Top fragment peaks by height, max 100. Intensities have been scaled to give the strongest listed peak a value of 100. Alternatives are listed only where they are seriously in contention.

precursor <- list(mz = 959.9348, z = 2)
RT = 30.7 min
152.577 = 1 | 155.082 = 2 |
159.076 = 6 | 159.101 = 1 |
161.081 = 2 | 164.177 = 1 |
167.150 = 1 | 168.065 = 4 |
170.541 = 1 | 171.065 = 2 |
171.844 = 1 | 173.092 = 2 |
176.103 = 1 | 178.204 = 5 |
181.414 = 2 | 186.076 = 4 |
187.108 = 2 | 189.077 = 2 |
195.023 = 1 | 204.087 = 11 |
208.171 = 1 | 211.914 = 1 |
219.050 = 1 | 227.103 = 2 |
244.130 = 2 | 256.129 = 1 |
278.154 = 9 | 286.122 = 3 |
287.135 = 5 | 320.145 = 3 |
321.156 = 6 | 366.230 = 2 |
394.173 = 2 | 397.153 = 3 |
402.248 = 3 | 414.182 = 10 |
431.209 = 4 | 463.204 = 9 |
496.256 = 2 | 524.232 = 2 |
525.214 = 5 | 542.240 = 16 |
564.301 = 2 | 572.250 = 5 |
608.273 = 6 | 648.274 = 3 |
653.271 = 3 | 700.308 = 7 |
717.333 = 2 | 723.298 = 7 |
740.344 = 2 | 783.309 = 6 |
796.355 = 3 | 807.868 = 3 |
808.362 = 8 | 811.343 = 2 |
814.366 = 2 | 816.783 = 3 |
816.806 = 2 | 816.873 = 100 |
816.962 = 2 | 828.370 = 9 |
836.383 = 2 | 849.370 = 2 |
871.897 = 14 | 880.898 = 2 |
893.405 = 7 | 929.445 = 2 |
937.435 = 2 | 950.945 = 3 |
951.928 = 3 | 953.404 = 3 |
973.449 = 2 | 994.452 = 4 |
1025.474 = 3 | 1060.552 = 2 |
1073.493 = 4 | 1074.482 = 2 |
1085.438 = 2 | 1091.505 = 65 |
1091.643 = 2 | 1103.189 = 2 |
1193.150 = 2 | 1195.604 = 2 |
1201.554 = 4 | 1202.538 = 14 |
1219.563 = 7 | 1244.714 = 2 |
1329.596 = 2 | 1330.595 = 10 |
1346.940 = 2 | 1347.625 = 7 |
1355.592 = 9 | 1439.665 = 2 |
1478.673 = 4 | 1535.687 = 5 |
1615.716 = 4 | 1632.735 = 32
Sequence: SAQPGMQQPTGLDNTDMK [99%]
Mods: none
Elemental formula: C77H127N23O30S2
Calculated monoisotopic mass: 1917.8561 Da
Precursor error: -0.5 ppm
Precursor neutral mass: 1917.855 Da
Identified fragments:
816.873 y15++
1091.505 y10
1632.735 y15
542.240 int. PGMQQ
871.897 y16-H2O++
1202.538 y11-NH3
414.182 int. QPGM
1330.595 y12-NH3
278.154 y2
828.370 b8
808.362 y15-NH3++
1347.625 y12
723.298 y6
700.308 b7
1219.563 y11
893.405 y8
608.273 y5
159.076 b2
1535.687 y14
287.135 b3
572.250 b6
994.452 y9
1201.554 y11-H2O
1073.493 y10-H2O
1615.716 y15-NH3
1478.673 y13
286.122 int. PGM
807.868 y15-H2O++
1074.482 y10-NH3
836.383 y7
155.082 int. PG
880.898 y16++
811.343 b8-NH3
256.129 int. PTG

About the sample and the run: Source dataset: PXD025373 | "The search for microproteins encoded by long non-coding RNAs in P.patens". The sample was taken from Physcomitrium patens. Sample details: material: gametophore; extract: endogenous peptides. There was no protease digestion in this experiment. Peptides were fragmented with HCD and the spectra were recorded on Q Exactive HF.